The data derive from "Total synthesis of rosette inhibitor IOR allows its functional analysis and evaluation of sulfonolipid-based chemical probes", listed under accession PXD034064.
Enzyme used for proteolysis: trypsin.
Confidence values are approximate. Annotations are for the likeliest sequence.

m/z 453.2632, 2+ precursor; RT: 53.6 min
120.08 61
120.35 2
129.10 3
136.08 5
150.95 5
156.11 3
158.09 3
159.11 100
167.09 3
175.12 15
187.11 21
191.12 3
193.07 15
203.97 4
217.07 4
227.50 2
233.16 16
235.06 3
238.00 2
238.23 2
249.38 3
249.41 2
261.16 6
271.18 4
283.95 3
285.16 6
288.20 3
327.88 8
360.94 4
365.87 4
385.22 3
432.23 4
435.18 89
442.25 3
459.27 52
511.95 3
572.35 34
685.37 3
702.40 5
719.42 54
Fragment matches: 175.12 = y_1 | 288.20 = y_2 | 459.27 = y_4 | 572.35 = y_5 | 719.42 = y_6 | 187.11 = b_2 | 158.09 = y_1-NH3 | 271.18 = y_2-NH3 | 385.22 = y_3-NH3 | 442.25 = y_4-NH3 | 702.40 = y_6-NH3 | 159.11 = a_2 | 233.16 = int FL-CO | 261.16 = int FL | 285.16 = int LGN | 432.23 = int FLGN | 120.08 = Imm-F
First choice: SVFLGNIR
How sure: 0.98
Alternative assignments: none
Modified residues: none
Formula: C41H68N12O11
Calculated mass: 904.5131 Da
Mass error: -1.3 ppm
Matched intensity: 69%
Cleavages seen: 5 of 7
From protein: 6-phosphogluconate dehydrogenase, decarboxylating (PTSG_03758, F2U6H9)
Residues: 371-378